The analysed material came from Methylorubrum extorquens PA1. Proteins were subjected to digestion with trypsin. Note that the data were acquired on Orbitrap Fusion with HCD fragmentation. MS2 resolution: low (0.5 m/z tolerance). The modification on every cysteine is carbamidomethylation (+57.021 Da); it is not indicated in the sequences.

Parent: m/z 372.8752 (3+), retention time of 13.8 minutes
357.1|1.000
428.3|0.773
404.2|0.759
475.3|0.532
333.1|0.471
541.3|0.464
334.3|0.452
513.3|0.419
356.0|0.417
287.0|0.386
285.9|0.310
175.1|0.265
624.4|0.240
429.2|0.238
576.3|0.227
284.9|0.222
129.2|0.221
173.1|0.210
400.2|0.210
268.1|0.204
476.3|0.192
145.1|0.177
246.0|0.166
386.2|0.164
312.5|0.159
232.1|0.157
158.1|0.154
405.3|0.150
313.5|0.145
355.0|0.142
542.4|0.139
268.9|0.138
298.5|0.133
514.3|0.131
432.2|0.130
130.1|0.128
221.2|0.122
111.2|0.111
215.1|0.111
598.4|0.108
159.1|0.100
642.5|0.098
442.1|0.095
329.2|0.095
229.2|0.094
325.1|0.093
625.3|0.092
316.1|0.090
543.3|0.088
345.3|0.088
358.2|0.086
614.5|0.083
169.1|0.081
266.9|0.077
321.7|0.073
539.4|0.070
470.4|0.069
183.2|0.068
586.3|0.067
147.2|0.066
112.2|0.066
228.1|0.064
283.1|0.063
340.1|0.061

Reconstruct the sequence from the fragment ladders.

Precursor neutral mass is 1115.604 Da (m/z 372.8752, charge state 3+).

y ladder (C-terminus first), start = water + proton (19.018):
y1 175.1: +156.1 = R
y2 232.1: +57.0 = G
y3 333.1: +101.0 = T
y4 404.2: +71.1 = A
y5 475.3: +71.1 = A
y6 576.3: +101.0 = T
Delta (MH+ - last y): 540.3 = an unread stretch

Here is the b series, read from the N-terminus and starting from a proton (1.007):
b2 228.1: +227.1 = a mass that would fit A + R, or K/Q + V, or L/I + N
b4 428.3: +200.2 = a mass that would fit A + E, or L/I + S, or T + V
b5 541.3: +113.0 = L/I

Combined: <227.1><200.2>LTAATGR. These steps give only the mass of each gap. L stands for leucine or isoleucine, which have the same mass.

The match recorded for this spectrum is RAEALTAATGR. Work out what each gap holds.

RA weighs 227.138, for the gap of 227.1.
EA weighs 200.080, for the gap of 200.2.
The whole peptide comes to 1115.605 Da, against 1115.604 measured.

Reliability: 99%
Annotated peaks: 158.1 -> y1-NH3; 175.1 -> y1; 215.1 -> y2-NH3 or b4++; 228.1 -> b2; 232.1 -> y2; 316.1 -> y3-NH3; 321.7 -> b6++; 329.2 -> a3; 333.1 -> y3; 340.1 -> b3-NH3; 345.3 -> y7++; 357.1 -> b3 or b7++; 386.2 -> y4-H2O; 400.2 -> a4; 404.2 -> y4; 405.3 -> y4 13C; 428.3 -> b4; 429.2 -> b4 13C; 475.3 -> y5; 476.3 -> y5 13C; 541.3 -> b5; 542.4 -> b5 13C; 576.3 -> y6